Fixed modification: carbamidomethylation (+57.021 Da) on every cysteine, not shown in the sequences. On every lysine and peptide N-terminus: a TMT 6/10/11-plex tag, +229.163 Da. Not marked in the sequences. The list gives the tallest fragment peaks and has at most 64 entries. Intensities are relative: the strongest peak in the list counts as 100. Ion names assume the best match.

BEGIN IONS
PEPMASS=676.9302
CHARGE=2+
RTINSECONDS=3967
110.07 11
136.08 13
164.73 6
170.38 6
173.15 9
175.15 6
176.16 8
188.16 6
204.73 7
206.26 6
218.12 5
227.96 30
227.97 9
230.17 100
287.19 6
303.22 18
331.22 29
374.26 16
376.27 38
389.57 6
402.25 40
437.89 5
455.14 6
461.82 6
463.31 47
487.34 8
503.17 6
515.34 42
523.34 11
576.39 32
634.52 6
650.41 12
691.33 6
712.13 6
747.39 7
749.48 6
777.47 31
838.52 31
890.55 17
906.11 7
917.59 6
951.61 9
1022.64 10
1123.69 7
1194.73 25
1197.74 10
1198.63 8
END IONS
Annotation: 136.08 Imm-Y; 230.17 cleaved tag; 303.22 a1; 331.22 b1; 374.26 a2; 376.27 y1; 402.25 b2; 463.31 y2; 487.34 a3; 515.34 b3; 576.39 y3; 777.47 b5; 838.52 y5; 890.55 b6; 951.61 y6; 1022.64 y7
Top hit: TAIYVLSK (very strong, 99%)
Elemental formula: C58[13C]8H111N11[15N]2O16 | Mass error: -1.7 ppm | Share of listed intensity explained: 65% | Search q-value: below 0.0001 | Measured neutral mass: 1351.846 Da

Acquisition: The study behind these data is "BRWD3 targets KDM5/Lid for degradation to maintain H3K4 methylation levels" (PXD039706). The material is from Drosophila melanogaster. Recorded for this sample: material: embryos; time: 18-24 h after egg laying; extract: anti-HA immunoprecipitation; mixed conditions: BRWD3-HA IP and Oregon-R control IP, 3 replicates each. Digestion: trypsin. Data were collected with HCD fragmentation on Orbitrap Fusion.